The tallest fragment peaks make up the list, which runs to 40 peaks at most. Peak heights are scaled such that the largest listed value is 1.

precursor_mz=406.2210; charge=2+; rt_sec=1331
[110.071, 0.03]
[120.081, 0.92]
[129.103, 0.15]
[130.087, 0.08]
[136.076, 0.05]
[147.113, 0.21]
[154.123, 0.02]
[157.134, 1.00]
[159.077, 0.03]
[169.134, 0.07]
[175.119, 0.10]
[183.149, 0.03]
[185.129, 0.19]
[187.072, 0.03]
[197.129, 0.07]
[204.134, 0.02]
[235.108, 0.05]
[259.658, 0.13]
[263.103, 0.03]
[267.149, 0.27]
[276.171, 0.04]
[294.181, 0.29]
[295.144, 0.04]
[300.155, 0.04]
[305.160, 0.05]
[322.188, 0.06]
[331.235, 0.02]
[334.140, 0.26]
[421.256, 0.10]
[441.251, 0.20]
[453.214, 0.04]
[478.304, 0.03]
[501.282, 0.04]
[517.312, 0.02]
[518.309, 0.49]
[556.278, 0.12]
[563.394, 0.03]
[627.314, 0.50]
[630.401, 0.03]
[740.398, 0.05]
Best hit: ALADFFK
Confidence in the match: secure
PTMs: none; Molecular formula: C40H58N8O10; Error: -0.2 ppm; Backbone bonds with an ion: 6 of 6; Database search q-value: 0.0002; From protein: cGAMP-activated phospholipase (capV, Q9KVG8); Protein's organism: Vibrio cholerae
Peaks accounted for:
m/z 157.134: a2
m/z 120.081: Imm-F
m/z 627.314: y5
m/z 294.181: y2
m/z 267.149: internal-FF-CO
m/z 334.140: internal-ADF
m/z 147.113: y1
m/z 441.251: y3
m/z 185.129: b2
m/z 129.103: y1-H2O
m/z 556.278: y4
m/z 130.087: y1-NH3
m/z 740.398: y6
m/z 235.108: internal-DF-CO
m/z 276.171: y2-H2O
m/z 300.155: internal-LAD
m/z 295.144: internal-FF
m/z 263.103: internal-DF
m/z 187.072: internal-AD
m/z 159.077: internal-AD-CO

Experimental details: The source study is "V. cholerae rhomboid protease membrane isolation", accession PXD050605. Source organism: Vibrio cholerae O1 biovar El Tor str. N16961. Cells lysed by French Press, membranes pelleted by ultracentrifugation, SDS-PAGE gel cut into 10 bands, in-gel trypsin digestion, nanoLC-MS/MS on Orbitrap Fusion Lumos, data-dependent acquisition. Recorded for this sample: strain: N16961; material: membrane fraction; fraction: gel band 10. The digest was prepared with trypsin. The mass spectrometer was Orbitrap Fusion Lumos.